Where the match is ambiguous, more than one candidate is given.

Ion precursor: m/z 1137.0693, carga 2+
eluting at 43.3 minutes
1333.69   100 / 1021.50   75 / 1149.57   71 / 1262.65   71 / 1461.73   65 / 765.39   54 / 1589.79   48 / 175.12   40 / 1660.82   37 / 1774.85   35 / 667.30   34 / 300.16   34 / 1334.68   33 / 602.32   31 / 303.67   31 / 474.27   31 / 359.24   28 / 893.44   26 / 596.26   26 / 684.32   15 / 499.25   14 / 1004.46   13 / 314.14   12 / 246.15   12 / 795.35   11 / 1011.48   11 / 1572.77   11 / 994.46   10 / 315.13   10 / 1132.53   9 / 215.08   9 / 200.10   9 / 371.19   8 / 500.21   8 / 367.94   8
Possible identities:
- LADAQNAQQALQQQYQDLAR - firm, 99%
Modifications: none | Chemical formula: C95H153N31O34 | Monoisotopic mass: 2272.1196 Da | Mass error: +1.9 ppm | Backbone bonds with an ion: 17 of 19 | Neutral mass: 2272.124 Da | Order not shown by the fragments: L1-D3
Fragment ions: 175.12: y1 | 200.10: AQ internal | 246.15: y2 | 300.16: b3 | 314.14: AQN internal | 315.13: DAQ internal | 359.24: y3 | 371.19: b4 | 474.27: y4 | 499.25: b5 | 596.26: b6-NH3 | 602.32: y5 | 667.30: b7-NH3 | 684.32: b7 | 765.39: y6 | 795.35: b8-NH3 | 893.44: y7 | 994.46: b10-NH3 | 1004.46: y8-NH3 | 1011.48: b10 | 1021.50: y8 | 1132.53: y9-NH3 | 1149.57: y9 | 1262.65: y10 | 1333.69: y11 | 1461.73: y12 | 1572.77: y13-NH3 | 1589.79: y13 | 1660.82: y14 | 1774.85: y15

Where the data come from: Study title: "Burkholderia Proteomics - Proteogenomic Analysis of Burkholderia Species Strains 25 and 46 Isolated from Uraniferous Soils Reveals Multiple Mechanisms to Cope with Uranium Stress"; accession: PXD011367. The analysed material came from Burkholderia sp. H5.7(2011). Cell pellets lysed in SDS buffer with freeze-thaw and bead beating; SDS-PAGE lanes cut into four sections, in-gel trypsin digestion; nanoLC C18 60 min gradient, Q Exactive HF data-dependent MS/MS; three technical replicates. Proteolysis: trypsin.